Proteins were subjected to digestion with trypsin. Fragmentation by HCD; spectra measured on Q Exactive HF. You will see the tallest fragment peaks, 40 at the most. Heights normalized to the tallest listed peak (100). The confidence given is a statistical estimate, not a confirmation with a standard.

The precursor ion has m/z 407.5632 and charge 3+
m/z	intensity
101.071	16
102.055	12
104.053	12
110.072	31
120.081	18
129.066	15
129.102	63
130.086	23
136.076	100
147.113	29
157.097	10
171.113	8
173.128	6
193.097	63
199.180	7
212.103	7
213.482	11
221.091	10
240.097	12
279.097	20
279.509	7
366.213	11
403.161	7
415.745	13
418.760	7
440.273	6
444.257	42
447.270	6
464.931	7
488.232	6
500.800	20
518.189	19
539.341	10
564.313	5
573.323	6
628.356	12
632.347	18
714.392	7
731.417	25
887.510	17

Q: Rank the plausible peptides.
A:
1) GYIGVVNRSQK (0.99)

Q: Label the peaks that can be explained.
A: 136.076 is Imm-Y | 193.097 is a_2 | 129.102 is y_1-H2O | 444.257 is y_8 2+ | 147.113 is y_1 | 731.417 is y_6 | 130.086 is y_1-NH3 | 500.800 is y_9 2+ | 632.347 is y_5 | 887.510 is y_8 | 101.071 is Imm-Q | 415.745 is y_7 2+ | 366.213 is y_6 2+ | 221.091 is b_2 | 157.097 is GV internal | 171.113 is IG internal | 714.392 is y_6-NH3 | 573.323 is y_10-H2O 2+

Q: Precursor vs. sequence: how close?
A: The m/z calculates to 407.5630, so the error is +0.4 ppm.

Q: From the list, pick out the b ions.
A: b2.